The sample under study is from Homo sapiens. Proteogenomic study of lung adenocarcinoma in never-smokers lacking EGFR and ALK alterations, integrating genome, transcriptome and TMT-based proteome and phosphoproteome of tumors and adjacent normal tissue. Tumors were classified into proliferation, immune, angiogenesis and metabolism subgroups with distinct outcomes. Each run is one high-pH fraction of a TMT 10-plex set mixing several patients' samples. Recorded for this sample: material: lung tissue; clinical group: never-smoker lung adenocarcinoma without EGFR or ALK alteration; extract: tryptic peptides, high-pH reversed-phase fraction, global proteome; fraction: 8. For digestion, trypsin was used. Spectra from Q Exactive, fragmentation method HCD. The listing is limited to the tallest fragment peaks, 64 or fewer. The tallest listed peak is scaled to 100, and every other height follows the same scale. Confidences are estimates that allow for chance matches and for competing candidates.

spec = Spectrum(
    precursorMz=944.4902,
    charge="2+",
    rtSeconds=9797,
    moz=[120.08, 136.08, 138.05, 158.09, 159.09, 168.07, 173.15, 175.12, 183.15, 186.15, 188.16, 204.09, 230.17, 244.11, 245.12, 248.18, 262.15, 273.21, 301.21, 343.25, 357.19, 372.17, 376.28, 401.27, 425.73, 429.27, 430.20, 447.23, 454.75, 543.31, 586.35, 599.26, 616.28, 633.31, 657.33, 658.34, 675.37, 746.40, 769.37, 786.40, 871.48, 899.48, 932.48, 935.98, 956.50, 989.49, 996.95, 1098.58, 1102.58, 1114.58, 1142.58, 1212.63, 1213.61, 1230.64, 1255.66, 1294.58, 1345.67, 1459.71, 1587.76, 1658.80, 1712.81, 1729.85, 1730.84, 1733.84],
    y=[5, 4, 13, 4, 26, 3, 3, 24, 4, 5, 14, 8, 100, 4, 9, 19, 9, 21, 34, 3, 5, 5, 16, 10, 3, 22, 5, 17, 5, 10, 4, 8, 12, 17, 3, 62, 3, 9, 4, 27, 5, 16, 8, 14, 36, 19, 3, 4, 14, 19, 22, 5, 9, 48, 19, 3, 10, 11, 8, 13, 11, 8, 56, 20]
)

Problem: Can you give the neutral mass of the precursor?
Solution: Result 1886.966 Da; calc: (m/z − 1.00728) × 2.

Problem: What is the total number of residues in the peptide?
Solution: It contains 14 residues.

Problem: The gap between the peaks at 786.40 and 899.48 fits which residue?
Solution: A difference of 113.08 is observed; it matches leucine or isoleucine (L/I), residue mass 113.08.

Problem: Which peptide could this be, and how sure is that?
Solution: [TMT6plex]-AQNDQLGWLWGQSR
ID confidence: confident, 99%
Other possibilities: none

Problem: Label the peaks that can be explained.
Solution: 175.12 y1, 262.15 y2, 447.23 y4, 633.31 y5, 746.40 y6, 932.48 y7, 989.49 y8, 1102.58 y9, 1230.64 y10, 1345.67 y11, 1459.71 y12, 1587.76 y13, 301.21 b1, 429.27 b2, 543.31 b3, 658.34 b4, 786.40 b5, 899.48 b6, 956.50 b7, 1142.58 b8, 1255.66 b9, 158.09 y1-17, 245.12 y2-17, 430.20 y4-17, 616.28 y5-17, 1212.63 y10-18, 1213.61 y10-17, 769.37 b5-17, 273.21 a1, 401.27 a2, 871.48 a6, 1114.58 a8, 935.98 prec-17^2+, 244.11 internal GW, 357.19 internal LGW, 372.17 internal WGQ, 159.09 Imm-W, 230.17 cleaved tag

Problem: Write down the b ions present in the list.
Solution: b1, b2, b3, b4, b5, b6, b7, b8 and b9.

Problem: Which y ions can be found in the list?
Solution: y1, y2, y4, y5, y6, y7, y8, y9, y10, y11, y12 and y13.

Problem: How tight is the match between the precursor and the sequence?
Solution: The m/z calculates to 944.4868, so the error is +3.6 ppm.

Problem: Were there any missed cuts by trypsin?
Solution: No.